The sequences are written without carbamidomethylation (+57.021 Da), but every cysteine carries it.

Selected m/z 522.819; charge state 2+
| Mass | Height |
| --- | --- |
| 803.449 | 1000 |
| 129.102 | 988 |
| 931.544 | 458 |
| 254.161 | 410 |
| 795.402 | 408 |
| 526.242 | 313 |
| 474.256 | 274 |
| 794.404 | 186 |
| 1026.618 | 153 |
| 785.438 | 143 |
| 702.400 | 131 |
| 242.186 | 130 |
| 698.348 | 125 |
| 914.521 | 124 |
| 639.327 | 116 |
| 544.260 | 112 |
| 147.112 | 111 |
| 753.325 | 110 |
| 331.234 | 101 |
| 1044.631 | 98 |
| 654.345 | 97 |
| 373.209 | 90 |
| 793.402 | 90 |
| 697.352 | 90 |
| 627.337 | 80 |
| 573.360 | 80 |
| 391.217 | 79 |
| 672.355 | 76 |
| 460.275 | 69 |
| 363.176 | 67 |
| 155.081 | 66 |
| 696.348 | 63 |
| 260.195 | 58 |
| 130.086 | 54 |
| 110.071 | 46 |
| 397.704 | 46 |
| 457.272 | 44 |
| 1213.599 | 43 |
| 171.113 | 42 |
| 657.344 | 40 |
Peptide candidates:
#1 LKTEIEALK (60%)
#2 IKTEIEALK (40%)
Fragment matches (best match):
- y7, 803.449
- y1-H2O, 129.102
- y8, 931.544
- b7, 785.438
- y6, 702.400
- b2, 242.186
- y8-NH3, 914.521
- y1, 147.112
- y3, 331.234
- precursor, 1044.631
- y5, 573.360
- y4, 460.275
- y2, 260.195
- y1-NH3, 130.086
- y8-H2O++, 457.272

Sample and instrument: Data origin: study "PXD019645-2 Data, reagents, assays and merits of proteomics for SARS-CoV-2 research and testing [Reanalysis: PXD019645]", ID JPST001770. Digested with trypsin. Recorded on Orbitrap Fusion Lumos.